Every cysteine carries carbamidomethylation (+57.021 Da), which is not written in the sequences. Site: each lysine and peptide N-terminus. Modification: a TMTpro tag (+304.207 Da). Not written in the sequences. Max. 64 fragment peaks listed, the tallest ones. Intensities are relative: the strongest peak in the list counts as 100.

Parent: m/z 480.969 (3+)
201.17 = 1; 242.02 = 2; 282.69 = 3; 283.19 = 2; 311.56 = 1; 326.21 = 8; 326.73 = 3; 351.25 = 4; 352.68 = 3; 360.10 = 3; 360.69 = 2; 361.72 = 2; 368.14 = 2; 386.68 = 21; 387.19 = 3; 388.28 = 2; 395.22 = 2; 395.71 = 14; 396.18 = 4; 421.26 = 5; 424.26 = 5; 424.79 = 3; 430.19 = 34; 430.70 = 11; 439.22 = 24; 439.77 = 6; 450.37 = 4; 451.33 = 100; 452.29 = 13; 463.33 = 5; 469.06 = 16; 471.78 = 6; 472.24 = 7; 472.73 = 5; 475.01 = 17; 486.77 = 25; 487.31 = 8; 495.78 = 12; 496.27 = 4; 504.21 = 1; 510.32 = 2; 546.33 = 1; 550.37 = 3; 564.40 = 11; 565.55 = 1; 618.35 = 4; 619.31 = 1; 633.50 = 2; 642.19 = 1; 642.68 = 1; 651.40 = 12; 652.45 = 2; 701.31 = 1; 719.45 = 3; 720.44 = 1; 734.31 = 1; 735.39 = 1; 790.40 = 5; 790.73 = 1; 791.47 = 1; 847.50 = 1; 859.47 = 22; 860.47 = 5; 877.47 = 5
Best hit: IAETASLK [high]
PTMs: only the fixed ones
Elemental formula: C52[13C]14H115N11[15N]4O19
Calculated mass: 1439.8845 Da
Matched intensity: 70%
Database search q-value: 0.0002
Protein's organism: Streptomyces formicae
Measured neutral mass: 1439.885 Da
What each peak is: y1 at 451.33; b6-H2O^2 at 430.19; b7-H2O^2 at 486.77; b6^2 at 439.22; b6-H2O at 859.47; b5-H2O^2 at 386.68; p-H2O^3 at 475.01; b5^2 at 395.71; y1 13C at 452.29; b7^2 at 495.78; y3 at 651.40; y2 at 564.40; b6-H2O 13C at 860.47; b6 at 877.47; b5 at 790.40; b3 at 618.35; b4 at 719.45; y4^2 at 361.72; y3 13C at 652.45; b3 13C at 619.31; y2 13C at 565.55; b4 13C at 720.44

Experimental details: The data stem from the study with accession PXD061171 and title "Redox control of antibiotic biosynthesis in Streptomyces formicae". The origin of the sample is Streptomyces formicae. Conditions of this sample: material: whole-cell biomass; medium: SFM agar; time: 5 days growth. The peptides come from proteins digested with trypsin. Peptides were fragmented with CID and the spectra were recorded on Orbitrap Eclipse. Fragments were measured at unit resolution, so match them within 0.5 m/z.